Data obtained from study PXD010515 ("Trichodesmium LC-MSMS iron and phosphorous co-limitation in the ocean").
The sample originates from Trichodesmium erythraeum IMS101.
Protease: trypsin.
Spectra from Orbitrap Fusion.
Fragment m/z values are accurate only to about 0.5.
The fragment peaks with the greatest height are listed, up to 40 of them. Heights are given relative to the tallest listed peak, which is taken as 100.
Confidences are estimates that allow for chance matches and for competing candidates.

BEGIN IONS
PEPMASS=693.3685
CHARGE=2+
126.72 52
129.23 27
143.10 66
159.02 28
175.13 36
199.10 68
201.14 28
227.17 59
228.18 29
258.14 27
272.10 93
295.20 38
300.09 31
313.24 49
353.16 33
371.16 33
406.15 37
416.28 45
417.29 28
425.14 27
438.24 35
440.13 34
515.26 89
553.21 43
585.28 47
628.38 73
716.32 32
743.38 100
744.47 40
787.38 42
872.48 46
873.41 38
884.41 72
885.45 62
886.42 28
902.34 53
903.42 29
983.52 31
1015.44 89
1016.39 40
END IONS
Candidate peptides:
1) TGLVLDAYFSATK (0.99)
Mods: none
Formula: C64H100N14O20
Precursor error: -1.0 ppm
Share of listed intensity explained: 30%
Cleavages seen: 8 of 12
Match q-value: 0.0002
Protein: Glycerol kinase (glpK, Q10Y19)
Measured neutral mass: 1384.722 Da
Ions assigned:
- y4, 406.15
- y5, 553.21
- y6, 716.32
- y7, 787.38
- y8, 902.34
- y9, 1015.44
- b2, 159.02
- b3, 272.10
- b4, 371.16
- b4-H2O, 353.16
- y8 13C, 903.42
- y9 13C, 1016.39